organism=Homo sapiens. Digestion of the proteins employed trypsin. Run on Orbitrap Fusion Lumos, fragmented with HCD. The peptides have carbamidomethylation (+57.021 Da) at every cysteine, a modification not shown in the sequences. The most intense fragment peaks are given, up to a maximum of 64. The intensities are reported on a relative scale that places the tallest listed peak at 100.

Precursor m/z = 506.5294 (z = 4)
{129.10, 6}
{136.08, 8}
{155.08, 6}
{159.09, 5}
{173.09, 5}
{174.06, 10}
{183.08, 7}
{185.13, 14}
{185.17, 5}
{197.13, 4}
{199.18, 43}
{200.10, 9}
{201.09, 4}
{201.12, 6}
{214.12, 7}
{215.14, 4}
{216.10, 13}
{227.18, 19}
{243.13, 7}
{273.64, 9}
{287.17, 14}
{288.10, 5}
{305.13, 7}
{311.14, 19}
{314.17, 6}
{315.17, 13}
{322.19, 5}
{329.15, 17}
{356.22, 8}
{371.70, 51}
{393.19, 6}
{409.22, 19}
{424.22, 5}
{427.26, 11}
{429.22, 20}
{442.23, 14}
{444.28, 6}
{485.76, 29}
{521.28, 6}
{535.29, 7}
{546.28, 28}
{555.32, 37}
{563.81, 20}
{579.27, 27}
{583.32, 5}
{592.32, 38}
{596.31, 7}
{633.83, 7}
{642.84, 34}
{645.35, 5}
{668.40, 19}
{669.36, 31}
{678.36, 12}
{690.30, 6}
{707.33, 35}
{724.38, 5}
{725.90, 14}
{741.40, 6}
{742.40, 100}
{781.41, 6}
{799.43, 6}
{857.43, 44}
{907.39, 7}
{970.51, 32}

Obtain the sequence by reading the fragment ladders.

For the precursor at m/z 506.5294 in charge state 4+, the neutral mass is 2022.088 Da.

Stepping through the y ions from the C-terminus, beginning from water plus a proton (19.018):
y1 185.13: +166.11 = R(+10.01)
y2 322.19: +137.06 = H
y3 409.22: +87.03 = S
y4 546.28: +137.06 = H
y5 645.35: +99.07 = V
y6 742.40: +97.05 = P
y7 857.43: +115.03 = D
y8 970.51: +113.08 = L/I
The last y ion falls 1052.59 short of MH+, which corresponds to an unassigned stretch

Starting from a proton (1.007), the b series reads from the N-terminus:
b2 227.18: +226.17 = a mass that would fit L/I + L/I
b3 356.22: +129.04 = E
b4 427.26: +71.04 = A
b5 555.32: +128.06 = Q
b6 668.40: +113.08 = L/I

The complement of y 970.51 lies 385.19 from b 668.40: an unassigned stretch

Combined: {226.17}EAQL{385.19}LDPVHSHR(+10). These steps give only the mass of each gap. Mass does not tell L from I, so L stands for either.

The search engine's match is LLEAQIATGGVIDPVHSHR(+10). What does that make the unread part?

Gap 226.17 -> LL (226.168)
Gap 385.19 -> ATGGV (385.196)
The whole peptide comes to 2022.089 Da, against 2022.088 measured.

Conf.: confident, 99%
Ion assignments: internal-AT-H2O at 155.08, internal-AT at 173.09, internal-EA-H2O at 183.08, y1 at 185.13, internal-PV at 197.13, a2 at 199.18, internal-AQ at 200.10, internal-EA at 201.09, internal-GGV at 214.12, internal-LE-CO at 215.14, internal-TGG at 216.10, b2 at 227.18, internal-LE at 243.13, y4^2 at 273.64, internal-EAQ-H2O at 311.14, y5-H2O^2 at 314.17, internal-TGGV at 315.17, y2 at 322.19, internal-EAQ at 329.15, b3 at 356.22, y6^2 at 371.70, y3 at 409.22, b4 at 427.26, y7^2 at 429.22, internal-LEAQ at 442.23, y8^2 at 485.76, y9^2 at 535.29, y4 at 546.28, b5 at 555.32, y10^2 at 563.81, y11^2 at 592.32, y12-H2O^2 at 633.83, y12^2 at 642.84, y5 at 645.35, b6 at 668.40, y13-H2O^2 at 669.36, y13^2 at 678.36, y14-H2O^2 at 725.90, y6 at 742.40, y7 at 857.43, y8 at 970.51